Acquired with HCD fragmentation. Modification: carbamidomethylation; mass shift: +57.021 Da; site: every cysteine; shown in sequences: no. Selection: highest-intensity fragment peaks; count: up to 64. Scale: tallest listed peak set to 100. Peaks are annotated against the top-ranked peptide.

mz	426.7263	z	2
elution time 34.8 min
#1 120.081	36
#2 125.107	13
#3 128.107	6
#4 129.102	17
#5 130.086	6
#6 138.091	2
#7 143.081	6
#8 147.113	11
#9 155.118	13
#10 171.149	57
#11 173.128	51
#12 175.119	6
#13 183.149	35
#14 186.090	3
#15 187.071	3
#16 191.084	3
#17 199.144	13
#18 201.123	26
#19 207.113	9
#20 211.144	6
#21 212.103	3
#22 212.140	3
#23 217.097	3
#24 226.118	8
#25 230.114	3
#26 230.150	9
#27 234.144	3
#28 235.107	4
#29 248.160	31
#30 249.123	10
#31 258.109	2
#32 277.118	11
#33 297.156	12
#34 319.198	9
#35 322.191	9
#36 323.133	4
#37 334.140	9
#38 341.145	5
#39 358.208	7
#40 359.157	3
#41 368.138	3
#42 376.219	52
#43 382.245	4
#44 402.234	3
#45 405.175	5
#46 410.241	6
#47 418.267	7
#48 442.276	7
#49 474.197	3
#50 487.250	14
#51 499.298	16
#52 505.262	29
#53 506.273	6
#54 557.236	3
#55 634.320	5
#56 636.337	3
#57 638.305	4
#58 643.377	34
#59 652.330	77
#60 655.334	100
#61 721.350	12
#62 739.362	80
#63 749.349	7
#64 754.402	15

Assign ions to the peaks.
- 147.11: y1 +K
- 248.16: y2 +T
- 319.20: y3 +A
- 376.22: y4 +G
- 505.26: y5 +E
- 652.33: y6 +F
- 739.36: y7 +S
- 201.12: b2 +LS
- 129.10: y1-H2O
- 130.09: y1-NH3
- 230.15: y2-H2O
- 358.21: y4-H2O
- 487.25: y5-H2O
- 634.32: y6-H2O
- 721.35: y7-H2O
- 173.13: a2
- 187.07: int EG
- 207.11: int SF-CO
- 212.10: int GAT-H2O
- 217.10: int SF-H2O
- 230.11: int GAT
- 235.11: int SF
- 249.12: int FE-CO
- 258.11: int EGA
- 277.12: int FE
- 334.14: int FEG
- 359.16: int EGAT
- 405.18: int FEGA
- 120.08: immonium F

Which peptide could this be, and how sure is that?
LSFEGATK (near certain)

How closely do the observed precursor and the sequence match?
From the calculated m/z, 426.7267, an error of -1.0 ppm follows.

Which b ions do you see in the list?
b2.